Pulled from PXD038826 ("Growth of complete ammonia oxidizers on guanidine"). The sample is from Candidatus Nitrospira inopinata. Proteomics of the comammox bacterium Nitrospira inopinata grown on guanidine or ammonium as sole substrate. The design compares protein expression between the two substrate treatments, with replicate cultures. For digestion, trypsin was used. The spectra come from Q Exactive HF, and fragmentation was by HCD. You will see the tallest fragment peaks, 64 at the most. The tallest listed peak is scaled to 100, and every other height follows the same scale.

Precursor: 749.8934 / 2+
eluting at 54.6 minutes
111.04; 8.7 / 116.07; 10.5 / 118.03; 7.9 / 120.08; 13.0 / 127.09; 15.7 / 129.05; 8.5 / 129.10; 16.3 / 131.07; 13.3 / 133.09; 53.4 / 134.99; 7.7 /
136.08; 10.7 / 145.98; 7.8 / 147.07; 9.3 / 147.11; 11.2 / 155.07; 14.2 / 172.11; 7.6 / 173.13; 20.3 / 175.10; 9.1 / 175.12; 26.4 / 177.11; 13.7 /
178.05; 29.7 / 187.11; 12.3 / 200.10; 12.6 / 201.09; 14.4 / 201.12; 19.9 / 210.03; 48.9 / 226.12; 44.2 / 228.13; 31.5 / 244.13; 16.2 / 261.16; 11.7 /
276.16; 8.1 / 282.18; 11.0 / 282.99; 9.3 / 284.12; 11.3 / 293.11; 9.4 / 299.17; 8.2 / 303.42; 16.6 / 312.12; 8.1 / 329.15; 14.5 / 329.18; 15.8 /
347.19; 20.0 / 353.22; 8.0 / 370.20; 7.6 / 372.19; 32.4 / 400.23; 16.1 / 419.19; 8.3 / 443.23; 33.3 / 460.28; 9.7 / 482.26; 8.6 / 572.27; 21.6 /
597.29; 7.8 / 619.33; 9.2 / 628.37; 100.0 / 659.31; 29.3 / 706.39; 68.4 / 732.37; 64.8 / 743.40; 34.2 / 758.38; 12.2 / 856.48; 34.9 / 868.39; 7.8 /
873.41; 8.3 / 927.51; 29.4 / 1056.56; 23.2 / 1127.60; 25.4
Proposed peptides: {"[Carbamyl]-TVQAEAIDPALAEK": "90%"}
Chemical formula: C64H107N17O24
Error: +3.2 ppm
Explained intensity: 43%
Bonds covered: 11 of 13
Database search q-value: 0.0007
Protein: Polyribonucleotide nucleotidyltransferase (pnp, A0A0S4KMU0)
Position in protein: 230-243
Species: Candidatus Nitrospira
Neutral mass: 1497.772 Da
Peak labels: 129.10 = y1-18, 147.11 = y1, 226.12 = b2-18, 244.13 = b2, 276.16 = y2, 282.18 = internal PAL, 284.12 = internal DPA, 299.17 = internal VQA, 329.15 = internal QAE, 329.18 = y3-18, 347.19 = y3, 353.22 = internal PALA, 372.19 = b3, 443.23 = b4, 460.28 = y4, 482.26 = internal PALAE, 572.27 = b5, 619.33 = y12-18^2, 628.37 = y6, 743.40 = y7, 856.48 = y8, 927.51 = y9, 1056.56 = y10, 1127.60 = y11